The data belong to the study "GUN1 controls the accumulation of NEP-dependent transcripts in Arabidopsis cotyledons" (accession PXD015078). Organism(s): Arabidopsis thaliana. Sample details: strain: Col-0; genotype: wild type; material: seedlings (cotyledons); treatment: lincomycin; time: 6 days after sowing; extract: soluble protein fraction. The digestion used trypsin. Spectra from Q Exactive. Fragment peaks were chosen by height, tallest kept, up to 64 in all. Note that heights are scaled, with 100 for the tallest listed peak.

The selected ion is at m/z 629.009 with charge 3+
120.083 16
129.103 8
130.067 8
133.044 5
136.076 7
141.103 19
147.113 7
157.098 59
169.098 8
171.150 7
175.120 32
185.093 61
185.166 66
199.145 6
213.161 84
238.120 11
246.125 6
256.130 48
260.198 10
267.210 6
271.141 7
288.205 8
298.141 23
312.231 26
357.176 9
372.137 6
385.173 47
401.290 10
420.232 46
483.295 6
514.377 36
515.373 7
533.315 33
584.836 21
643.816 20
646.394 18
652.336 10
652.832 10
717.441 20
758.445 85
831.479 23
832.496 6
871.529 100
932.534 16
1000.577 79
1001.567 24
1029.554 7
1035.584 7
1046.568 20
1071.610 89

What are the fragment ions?
y1-H2O	129.103
imm(C(cam))	133.044
y1	147.113
a2	185.166
b2	213.161
y2	260.198
VGN internal	271.141
b3	312.231
NPC[+57.0215] internal	372.137
y3	420.232
y4	533.315
y11-NH3++	643.816
y5	646.394
y11++	652.336
y11++ isotope	652.832
y6	717.441
y7	831.479
y8	932.534
y9-NH3	1029.554
y9	1046.568

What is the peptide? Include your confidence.
VLVVGNPC[+57.0215]NTNALIC[+57.0215]LK (confidence 0.99)

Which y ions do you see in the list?
y1, y2, y3, y4, y5, y6, y7, y8, y9 and y11.

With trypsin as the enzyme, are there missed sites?
Missed cleavages: none.

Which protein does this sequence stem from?
Malate dehydrogenase [NADP], chloroplastic (At5g58330, Q8H1E2), residues 221 to 237; number of other genes with the same peptide: 2.

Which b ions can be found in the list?
b2 and b3.